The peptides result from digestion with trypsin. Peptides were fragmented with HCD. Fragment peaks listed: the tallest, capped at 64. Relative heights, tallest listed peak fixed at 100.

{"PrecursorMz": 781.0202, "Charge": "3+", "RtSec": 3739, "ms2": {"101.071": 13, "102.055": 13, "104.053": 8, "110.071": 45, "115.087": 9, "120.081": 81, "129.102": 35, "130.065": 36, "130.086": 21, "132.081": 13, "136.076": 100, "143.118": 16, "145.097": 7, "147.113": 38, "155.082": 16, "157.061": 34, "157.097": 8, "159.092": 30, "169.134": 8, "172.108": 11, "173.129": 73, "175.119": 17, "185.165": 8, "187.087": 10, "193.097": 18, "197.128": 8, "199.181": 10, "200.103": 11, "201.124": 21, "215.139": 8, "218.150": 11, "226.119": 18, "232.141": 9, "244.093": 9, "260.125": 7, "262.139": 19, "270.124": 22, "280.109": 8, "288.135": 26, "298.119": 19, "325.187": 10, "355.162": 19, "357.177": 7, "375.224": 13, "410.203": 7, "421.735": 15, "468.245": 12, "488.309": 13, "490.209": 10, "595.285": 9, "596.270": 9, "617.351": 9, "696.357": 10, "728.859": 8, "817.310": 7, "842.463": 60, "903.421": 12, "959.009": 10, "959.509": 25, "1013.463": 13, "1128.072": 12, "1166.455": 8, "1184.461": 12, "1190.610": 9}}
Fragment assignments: 147.113 = y1, 262.139 = y2, 375.224 = y3, 488.309 = y4, 617.351 = y5, 842.463 = y7, 421.735 = y7²⁺, 1190.610 = y10, 728.859 = y12²⁺, 903.421 = y15²⁺, 1013.463 = y17²⁺, 129.102 = y1-H2O, 130.086 = y1-NH3, 298.119 = b2-H2O, 102.055 = a1, 288.135 = a2, 226.119 = PQ internal, 244.093 = EN internal, 355.162 = PQE internal, 468.245 = PQEL internal, 696.357 = PQELLD internal, 101.071 = Q immonium, 110.071 = H immonium, 120.081 = F immonium, 136.076 = Y immonium, 159.092 = W immonium
Leading candidate: EWGYFSDHENSFPQELLDK 0.99
Molecular formula: C107H145N25O35
Monoisotopic mass: 2340.0335 Da
Backbone bonds with an ion: 10 of 18
Cleavage: one end was not made by the enzyme